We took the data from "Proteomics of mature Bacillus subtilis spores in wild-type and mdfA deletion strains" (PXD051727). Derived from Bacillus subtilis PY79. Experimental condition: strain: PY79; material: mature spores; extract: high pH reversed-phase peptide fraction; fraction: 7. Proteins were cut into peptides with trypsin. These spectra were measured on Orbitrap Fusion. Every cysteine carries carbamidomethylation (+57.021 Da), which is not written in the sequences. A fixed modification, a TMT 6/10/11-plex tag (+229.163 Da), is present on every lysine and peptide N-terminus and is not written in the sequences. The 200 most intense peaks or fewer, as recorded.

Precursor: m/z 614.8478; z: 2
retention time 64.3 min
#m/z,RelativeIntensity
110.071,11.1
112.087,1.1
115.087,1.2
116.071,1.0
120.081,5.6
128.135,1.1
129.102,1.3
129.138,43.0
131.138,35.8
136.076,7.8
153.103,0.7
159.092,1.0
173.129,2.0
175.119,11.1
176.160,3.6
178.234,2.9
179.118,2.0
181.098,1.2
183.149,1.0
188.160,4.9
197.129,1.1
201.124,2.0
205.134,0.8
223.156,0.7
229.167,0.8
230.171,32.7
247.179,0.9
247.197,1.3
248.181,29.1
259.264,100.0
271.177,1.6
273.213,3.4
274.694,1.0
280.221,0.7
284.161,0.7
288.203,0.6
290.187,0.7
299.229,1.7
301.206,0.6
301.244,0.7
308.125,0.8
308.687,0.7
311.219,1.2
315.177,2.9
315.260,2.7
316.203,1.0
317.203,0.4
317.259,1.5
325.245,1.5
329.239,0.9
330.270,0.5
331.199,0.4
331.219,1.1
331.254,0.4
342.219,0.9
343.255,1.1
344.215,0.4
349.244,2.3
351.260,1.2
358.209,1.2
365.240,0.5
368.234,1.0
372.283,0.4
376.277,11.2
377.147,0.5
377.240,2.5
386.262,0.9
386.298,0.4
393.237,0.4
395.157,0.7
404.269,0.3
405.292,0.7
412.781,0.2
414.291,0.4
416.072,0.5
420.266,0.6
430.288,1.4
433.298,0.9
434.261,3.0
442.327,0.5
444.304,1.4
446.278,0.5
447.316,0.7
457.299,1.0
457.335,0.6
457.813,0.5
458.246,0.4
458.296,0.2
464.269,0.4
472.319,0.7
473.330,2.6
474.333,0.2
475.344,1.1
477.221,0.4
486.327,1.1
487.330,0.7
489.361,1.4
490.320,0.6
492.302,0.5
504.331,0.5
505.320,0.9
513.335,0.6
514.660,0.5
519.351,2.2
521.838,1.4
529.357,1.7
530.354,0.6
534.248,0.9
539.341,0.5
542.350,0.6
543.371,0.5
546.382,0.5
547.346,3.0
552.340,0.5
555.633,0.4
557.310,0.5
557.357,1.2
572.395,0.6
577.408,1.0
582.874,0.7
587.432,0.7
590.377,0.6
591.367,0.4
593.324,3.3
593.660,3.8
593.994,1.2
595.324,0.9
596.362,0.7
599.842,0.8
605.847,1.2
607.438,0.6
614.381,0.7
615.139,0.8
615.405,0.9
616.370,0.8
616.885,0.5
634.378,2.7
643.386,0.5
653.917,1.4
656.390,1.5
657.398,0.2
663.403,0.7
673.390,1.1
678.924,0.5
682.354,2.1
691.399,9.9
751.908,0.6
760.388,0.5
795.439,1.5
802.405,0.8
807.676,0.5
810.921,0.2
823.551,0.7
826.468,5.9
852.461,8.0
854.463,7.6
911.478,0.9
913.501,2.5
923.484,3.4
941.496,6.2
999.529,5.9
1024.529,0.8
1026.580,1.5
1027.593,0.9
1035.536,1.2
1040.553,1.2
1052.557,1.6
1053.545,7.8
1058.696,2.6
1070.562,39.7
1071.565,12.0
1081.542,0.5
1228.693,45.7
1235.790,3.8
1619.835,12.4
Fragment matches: 112.087 imm(R-NH3), 120.081 imm(F), 128.135 reporter, 129.138 reporter, 131.138 reporter, 136.076 imm(Y), 175.119 y1, 230.171 intact tag, 271.177 y2-NH3, 288.203 y2, 349.244 a1, 358.209 y3-NH3, 377.240 b1, 434.261 b2, 519.351 a3, 547.346 b3, 595.324 y5, 605.847 precursor-H2O^2, 634.378 b4, 663.403 a5, 673.390 b5-H2O, 682.354 y6, 691.399 b5, 795.439 y7, 826.468 a6, 852.461 y8, 854.463 b6, 913.501 a7, 923.484 b7-H2O, 941.496 b7, 1228.693 precursor
Interpretation: FGLSGYSLR
Match probability: 0.99
Elemental formula: C54[13C]4H90N13[15N]O15
Precursor error: -0.3 ppm
Matched intensity: 41%
Protein match: Three component toxin-antitoxin-antitoxin system antitoxin SpoIISC (spoIISC, A0A8I1WGL5)
Residues: 21-29
Species: Bacillus subtilis
Precursor neutral mass: 1227.681 Da
Order not shown by the fragments: none